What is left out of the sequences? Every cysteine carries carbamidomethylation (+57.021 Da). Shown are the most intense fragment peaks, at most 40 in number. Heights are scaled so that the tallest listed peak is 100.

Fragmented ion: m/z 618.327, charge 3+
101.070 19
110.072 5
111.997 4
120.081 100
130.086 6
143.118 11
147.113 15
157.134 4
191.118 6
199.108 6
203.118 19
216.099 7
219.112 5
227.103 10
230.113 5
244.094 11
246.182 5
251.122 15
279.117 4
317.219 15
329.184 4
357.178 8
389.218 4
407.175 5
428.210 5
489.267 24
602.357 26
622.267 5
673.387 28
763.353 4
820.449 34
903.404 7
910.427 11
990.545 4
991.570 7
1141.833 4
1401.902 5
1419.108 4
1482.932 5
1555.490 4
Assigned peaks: 147.113 = y1 +K, 246.182 = y2 +V, 317.219 = y3 +A, 489.267 = y5 +GD, 602.357 = y6 +I, 673.387 = y7 +A, 820.449 = y8 +F, 279.117 = b2 +FM, 407.175 = b3 +Q, 622.267 = b5 +TN, 130.086 = y1-NH3, 903.404 = b8-NH3, 251.122 = a2, 191.118 = internal FA-CO, 216.099 = internal TN, 219.112 = internal FA, 230.113 = internal QT, 244.094 = internal GDA, 329.184 = internal TNI, 357.178 = internal AIGD, 389.218 = internal GIFA, 101.070 = imm(Q), 120.081 = imm(F)
Peptide call: FMQTNIQGIFAIGDAVK [very strong]
Modified residues: none
Calculated mass: 1851.9553 Da
Bonds covered: 10 of 16
Protein match: Dihydrolipoyl dehydrogenase (lpdA, S5ZZX2)
Location: 283-299
Precursor neutral mass: 1851.959 Da
Order taken from the database: F1-M2, T4-N5, I6-I9, G13-D14

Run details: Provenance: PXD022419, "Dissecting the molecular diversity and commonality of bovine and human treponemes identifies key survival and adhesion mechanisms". Recorded for this sample: organism: Treponema pedis; material: cell pellet. Protein cleavage by trypsin. Acquisition instrument: Q Exactive.